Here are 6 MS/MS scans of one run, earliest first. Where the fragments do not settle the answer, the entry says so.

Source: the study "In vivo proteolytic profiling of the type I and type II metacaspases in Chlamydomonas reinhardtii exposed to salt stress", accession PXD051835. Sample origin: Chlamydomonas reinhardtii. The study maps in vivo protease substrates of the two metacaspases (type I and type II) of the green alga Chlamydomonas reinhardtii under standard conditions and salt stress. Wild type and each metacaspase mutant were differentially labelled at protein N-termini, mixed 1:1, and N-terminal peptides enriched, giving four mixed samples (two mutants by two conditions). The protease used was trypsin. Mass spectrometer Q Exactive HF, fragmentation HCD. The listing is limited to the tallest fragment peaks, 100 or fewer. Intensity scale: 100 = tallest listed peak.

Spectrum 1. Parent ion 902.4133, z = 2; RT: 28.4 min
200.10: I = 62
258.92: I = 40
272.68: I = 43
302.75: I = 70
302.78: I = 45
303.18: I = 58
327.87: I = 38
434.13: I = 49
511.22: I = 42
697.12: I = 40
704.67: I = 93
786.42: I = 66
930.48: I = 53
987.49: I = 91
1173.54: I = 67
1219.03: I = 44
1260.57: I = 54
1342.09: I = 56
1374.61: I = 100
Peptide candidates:
1. AQTEGGSGEGGSGAGAQVAGR (prob. 0.90)
Annotated peaks:
1374.61	y17
987.49	y12
1173.54	y14
786.42	y9
200.10	b2
303.18	y3
1260.57	y15
930.48	y11

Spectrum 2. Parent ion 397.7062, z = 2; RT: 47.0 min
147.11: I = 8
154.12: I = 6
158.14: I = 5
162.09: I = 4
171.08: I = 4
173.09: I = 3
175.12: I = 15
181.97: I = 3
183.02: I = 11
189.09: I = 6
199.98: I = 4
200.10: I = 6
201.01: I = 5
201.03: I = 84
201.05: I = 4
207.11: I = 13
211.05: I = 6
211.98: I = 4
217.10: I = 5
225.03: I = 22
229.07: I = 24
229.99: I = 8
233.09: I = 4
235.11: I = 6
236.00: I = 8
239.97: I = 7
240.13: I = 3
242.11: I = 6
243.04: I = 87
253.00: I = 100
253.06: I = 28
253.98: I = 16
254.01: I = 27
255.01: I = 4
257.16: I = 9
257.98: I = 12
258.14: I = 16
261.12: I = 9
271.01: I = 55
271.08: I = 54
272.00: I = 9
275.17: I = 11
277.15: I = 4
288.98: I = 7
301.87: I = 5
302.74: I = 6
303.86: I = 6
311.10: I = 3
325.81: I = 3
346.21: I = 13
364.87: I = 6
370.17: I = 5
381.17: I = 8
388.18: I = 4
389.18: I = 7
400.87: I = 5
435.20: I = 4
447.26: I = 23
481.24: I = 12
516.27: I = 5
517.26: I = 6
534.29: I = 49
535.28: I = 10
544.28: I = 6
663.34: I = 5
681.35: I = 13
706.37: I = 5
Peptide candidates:
1. (ac)-AFSTAQK (prob. 0.98)
Annotated peaks:
534.29	y5
447.26	y4
258.14	y2-NH3
346.21	y3
681.35	y6
275.17	y2
257.16	y2-H2O
261.12	b2
147.11	y1
517.26	y5-NH3
516.27	y5-H2O
663.34	y6-H2O

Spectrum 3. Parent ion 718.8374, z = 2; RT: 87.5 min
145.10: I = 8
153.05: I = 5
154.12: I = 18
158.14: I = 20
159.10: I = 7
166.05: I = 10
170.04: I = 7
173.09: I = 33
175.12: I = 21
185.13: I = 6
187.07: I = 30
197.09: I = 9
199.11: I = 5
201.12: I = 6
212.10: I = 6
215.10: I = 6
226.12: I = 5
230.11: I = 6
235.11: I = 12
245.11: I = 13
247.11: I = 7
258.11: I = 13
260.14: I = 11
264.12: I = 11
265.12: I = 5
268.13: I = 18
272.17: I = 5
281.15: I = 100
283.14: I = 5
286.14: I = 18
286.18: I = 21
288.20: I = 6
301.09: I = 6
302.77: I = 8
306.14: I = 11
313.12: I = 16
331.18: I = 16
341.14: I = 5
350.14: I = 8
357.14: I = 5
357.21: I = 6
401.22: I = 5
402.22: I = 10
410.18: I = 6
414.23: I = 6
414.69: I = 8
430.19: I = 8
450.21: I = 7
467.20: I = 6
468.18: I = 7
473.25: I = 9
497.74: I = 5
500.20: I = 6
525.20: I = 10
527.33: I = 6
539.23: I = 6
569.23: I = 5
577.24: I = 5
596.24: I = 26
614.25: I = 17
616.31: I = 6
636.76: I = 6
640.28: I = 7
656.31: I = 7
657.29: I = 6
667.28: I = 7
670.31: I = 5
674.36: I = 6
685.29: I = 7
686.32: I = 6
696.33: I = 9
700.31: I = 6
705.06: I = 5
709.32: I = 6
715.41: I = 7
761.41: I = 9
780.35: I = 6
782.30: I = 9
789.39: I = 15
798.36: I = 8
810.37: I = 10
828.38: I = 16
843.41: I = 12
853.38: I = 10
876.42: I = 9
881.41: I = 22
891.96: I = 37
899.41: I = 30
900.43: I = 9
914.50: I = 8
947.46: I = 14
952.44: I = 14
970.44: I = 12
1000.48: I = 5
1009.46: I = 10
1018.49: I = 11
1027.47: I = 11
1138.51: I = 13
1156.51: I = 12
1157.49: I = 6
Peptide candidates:
1. TALAGEGGGGGAAGEYV (prob. 0.99)
Annotated peaks:
281.15	y2
173.09	b2
899.41	b12
881.41	b12-H2O
286.18	b3
828.38	b11
952.44	b13-H2O
258.11	internal-AGE
1138.51	b15-H2O
1156.51	b15
970.44	b13
1027.47	b14
1009.46	b14-H2O
810.37	b11-H2O
696.33	b9-H2O
350.14	internal-GEY
145.10	a2
357.21	b4
414.23	b5
780.35	y9

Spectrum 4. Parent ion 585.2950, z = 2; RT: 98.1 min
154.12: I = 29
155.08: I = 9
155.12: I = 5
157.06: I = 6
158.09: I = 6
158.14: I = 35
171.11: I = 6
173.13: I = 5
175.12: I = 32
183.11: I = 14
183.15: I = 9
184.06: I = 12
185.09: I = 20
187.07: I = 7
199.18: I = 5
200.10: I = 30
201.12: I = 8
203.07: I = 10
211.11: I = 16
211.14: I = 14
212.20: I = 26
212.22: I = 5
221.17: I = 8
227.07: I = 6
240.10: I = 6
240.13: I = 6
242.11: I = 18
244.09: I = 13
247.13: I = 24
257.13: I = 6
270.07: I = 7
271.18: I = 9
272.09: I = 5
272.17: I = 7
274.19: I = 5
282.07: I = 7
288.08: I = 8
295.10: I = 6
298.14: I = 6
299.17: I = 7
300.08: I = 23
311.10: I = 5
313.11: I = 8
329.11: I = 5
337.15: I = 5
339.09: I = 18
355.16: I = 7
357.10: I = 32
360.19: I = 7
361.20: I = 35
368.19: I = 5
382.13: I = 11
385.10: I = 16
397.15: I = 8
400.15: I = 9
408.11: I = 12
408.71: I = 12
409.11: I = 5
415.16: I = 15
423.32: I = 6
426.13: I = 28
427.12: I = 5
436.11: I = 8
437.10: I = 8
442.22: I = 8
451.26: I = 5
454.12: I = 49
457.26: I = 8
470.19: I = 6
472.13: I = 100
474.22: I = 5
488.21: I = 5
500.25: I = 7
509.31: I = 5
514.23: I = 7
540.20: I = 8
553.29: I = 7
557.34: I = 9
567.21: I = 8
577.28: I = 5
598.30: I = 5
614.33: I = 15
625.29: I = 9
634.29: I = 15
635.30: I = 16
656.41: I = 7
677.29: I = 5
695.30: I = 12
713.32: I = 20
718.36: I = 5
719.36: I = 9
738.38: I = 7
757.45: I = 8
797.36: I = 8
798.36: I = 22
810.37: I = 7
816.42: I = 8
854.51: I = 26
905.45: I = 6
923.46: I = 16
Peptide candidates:
1. GAAVGGAGGDPLLD (prob. 0.80)
2. something else (prob. 0.20)
Annotated peaks:
200.10	b3
247.13	y2
713.32	b10
923.46	b12
695.30	b10-H2O
271.18	a4
457.26	y4
810.37	b11
299.17	b4
905.45	b12-H2O
598.30	b9

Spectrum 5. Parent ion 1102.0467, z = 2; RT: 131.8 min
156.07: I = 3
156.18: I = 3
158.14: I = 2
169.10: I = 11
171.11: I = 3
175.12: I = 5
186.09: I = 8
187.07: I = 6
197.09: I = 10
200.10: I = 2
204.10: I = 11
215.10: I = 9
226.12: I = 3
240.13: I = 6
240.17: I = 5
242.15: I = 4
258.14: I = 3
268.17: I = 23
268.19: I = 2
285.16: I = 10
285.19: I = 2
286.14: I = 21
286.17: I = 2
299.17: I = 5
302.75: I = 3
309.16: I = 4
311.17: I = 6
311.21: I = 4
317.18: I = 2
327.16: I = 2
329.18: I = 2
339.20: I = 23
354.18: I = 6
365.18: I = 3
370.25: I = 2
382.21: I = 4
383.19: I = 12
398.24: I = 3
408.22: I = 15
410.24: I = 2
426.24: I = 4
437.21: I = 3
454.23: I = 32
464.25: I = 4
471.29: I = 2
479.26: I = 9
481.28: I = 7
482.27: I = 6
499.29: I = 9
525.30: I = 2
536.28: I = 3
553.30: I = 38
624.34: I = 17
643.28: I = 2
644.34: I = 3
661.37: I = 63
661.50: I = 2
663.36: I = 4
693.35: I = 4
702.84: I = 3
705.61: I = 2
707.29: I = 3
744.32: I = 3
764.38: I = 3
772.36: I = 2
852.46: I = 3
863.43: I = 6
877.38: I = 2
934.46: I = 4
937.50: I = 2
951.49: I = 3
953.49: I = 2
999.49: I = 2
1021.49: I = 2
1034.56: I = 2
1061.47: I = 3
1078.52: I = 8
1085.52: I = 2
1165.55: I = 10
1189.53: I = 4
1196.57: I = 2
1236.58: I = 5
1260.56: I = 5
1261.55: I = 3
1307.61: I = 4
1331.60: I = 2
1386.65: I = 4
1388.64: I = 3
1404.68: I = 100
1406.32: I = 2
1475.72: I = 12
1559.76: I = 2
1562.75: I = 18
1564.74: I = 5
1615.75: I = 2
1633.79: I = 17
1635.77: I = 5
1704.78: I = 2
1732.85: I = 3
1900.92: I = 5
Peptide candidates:
1. VANLTPQQTVAM(ox)AM(ox)AQAAGLQG (prob. 0.90)
Annotated peaks:
204.10	y2
285.16	b3
499.29	b5
186.09	y2-H2O
481.28	b5-H2O
187.07	y2-NH3
1900.92	y19-H2O
299.17	y3-H2O
171.11	b2
644.34	y7
398.24	b4
852.46	b8
471.29	a5
1034.56	b10-H2O
370.25	a4
317.18	y3
1559.76	b15

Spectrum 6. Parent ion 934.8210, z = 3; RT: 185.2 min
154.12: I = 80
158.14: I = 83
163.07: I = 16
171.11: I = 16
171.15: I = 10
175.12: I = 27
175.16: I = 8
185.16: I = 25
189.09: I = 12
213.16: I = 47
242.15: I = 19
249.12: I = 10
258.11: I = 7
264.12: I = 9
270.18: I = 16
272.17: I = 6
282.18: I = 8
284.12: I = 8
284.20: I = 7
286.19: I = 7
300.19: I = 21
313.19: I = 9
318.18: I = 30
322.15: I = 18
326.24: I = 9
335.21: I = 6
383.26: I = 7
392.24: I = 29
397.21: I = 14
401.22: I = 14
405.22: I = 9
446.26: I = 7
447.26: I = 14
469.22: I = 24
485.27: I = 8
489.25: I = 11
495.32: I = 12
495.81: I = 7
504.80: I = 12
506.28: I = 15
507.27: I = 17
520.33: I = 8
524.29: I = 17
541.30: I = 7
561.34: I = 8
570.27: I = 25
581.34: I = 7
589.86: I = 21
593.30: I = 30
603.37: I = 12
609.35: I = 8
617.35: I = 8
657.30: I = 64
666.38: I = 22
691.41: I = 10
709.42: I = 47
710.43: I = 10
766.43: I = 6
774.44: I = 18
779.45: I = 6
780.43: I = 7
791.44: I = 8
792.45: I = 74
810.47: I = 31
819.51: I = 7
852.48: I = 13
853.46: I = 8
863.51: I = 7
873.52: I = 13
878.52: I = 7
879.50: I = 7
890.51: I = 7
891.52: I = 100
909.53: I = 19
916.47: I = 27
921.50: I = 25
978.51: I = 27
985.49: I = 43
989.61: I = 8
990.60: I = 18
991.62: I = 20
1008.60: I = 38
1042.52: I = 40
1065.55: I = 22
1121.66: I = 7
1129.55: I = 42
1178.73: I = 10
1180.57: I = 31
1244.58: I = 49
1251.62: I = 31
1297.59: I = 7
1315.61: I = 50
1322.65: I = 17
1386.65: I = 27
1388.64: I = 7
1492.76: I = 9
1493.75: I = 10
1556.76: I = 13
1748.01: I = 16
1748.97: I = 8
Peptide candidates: no peptide assigned